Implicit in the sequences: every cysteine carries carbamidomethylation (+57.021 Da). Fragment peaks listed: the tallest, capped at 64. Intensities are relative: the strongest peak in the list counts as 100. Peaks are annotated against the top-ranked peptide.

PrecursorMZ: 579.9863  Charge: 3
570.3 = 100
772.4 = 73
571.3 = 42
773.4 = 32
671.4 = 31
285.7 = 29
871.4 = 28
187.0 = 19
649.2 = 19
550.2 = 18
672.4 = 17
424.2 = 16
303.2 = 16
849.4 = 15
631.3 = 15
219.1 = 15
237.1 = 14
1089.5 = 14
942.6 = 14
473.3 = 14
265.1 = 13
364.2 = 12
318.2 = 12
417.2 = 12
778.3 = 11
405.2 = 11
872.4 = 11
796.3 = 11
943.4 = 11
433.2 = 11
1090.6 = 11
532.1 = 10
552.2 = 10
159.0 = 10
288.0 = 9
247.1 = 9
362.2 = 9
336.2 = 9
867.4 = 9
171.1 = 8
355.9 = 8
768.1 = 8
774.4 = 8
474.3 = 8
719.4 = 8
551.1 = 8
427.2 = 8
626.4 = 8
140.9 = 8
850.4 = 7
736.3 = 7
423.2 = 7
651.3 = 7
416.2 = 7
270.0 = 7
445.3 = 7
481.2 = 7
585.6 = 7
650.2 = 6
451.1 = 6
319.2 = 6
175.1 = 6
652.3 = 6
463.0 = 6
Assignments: y3 +GVK (303.2); y4 +I (416.2); y5 +G (473.3); y5 2+ (237.1); y6 +P (570.3); y6 2+ (285.7); y7 +T (671.4); y7 2+ (336.2); y8 +T (772.4); y9 +V (871.4); y10 +A (942.6); y11 +F (1089.5); b2 +AD (187.0); b3 +T (288.0); b4 +Y (451.1); b5 +V (550.2); b6 +V (649.2); b8 +FA (867.4); y9-H2O 2+ (427.2); b3-H2O (270.0); b4-H2O (433.2); b5-H2O (532.1); b6-H2O (631.3); b7-H2O (778.3); b8-H2O (849.4); a2 (159.0); a4 (423.2); b7 or b16 2+ (796.3); b5 isotope (551.1); y6 isotope (571.3); b6 isotope (650.2); y7 isotope (672.4); y8 isotope (773.4); b8-H2O isotope (850.4); y9 isotope (872.4); y10 isotope (943.4); y11 isotope (1090.6)
Best hit: ADTYVVFAVTTPGIGVK
Conf.: confident
Theoretical neutral mass: 1736.9349 Da
Precursor mass error: +1.3 ppm
Explained intensity: 74%
Backbone bonds with an ion: 13 of 16
From protein: Rubredoxin (HMPREF0389_01462, D6GTM4)
Location: 163-179
Taxon: Filifactor alocis

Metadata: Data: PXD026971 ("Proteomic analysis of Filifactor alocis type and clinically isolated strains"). Sample species: Filifactor alocis. The sample: material: cells; medium: fastidious anaerobe agar; time: 3 days; extract: tryptic digest (PreOmics iST). Proteins were proteolysed with trypsin. Data were collected with HCD fragmentation on Orbitrap Fusion. Fragment m/z values are accurate only to about 0.5.